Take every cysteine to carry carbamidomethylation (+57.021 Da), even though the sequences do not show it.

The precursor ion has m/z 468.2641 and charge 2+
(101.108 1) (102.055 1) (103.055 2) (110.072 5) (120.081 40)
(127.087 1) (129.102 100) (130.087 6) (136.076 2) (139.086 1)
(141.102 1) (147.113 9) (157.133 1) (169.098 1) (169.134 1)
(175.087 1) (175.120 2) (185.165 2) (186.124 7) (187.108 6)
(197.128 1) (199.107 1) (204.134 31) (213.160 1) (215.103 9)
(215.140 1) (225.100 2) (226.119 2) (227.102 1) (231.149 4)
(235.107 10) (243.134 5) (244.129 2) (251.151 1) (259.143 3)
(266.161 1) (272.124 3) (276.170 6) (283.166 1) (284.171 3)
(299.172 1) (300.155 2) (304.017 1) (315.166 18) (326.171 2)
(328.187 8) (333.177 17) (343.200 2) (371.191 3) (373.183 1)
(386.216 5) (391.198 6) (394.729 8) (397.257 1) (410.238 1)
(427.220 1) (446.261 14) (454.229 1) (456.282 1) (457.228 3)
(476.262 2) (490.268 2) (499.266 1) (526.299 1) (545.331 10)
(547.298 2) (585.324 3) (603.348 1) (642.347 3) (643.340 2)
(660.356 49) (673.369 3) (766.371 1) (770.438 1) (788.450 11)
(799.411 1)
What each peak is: 147.11 = y1 +K | 204.13 = y2 +G | 333.18 = y3 +E | 446.26 = y4 +I | 545.33 = y5 +V | 660.36 = y6 +D | 788.45 = y7 +K | 394.73 = y7^2 | 276.17 = b2 +FK | 391.20 = b3 +D | 490.27 = b4 +V | 603.35 = b5 +I | 129.10 = y1-18 | 130.09 = y1-17 | 186.12 = y2-18 | 187.11 = y2-17 | 315.17 = y3-18 | 642.35 = y6-18 | 770.44 = y7-18 | 386.22 = y7-17^2 | 259.14 = b2-17 | 373.18 = b3-18 | 185.17 = int. VI-28 | 213.16 = int. VI | 215.10 = int. DV | 215.14 = int. IE-28 | 243.13 = int. IE | 244.13 = int. KD | 300.16 = int. IEG | 328.19 = int. DVI | 343.20 = int. KDV | 456.28 = int. KDVI | 457.23 = int. DVIE | 101.11 = Imm-K | 102.06 = Imm-E | 120.08 = Imm-F
Putative IDs:
- FKDVIEGK 0.99
Mods: none | Monoisotopic mass: 934.5124 Da | Explained intensity: 84% | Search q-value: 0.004 | Protein match: YceI-like domain protein (HCBAA847_2166, A0AAI8MQV1) | Protein positions: 105-112 | Termini: one end was not made by the enzyme

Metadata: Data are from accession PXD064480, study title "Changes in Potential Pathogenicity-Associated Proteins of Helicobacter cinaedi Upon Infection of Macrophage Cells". Sample from Helicobacter cinaedi CCUG 18818 = ATCC BAA-847. The sample: strain: ATCC BAA-847. Enzymatic digestion was performed using trypsin. Acquisition instrument: Q Exactive HF.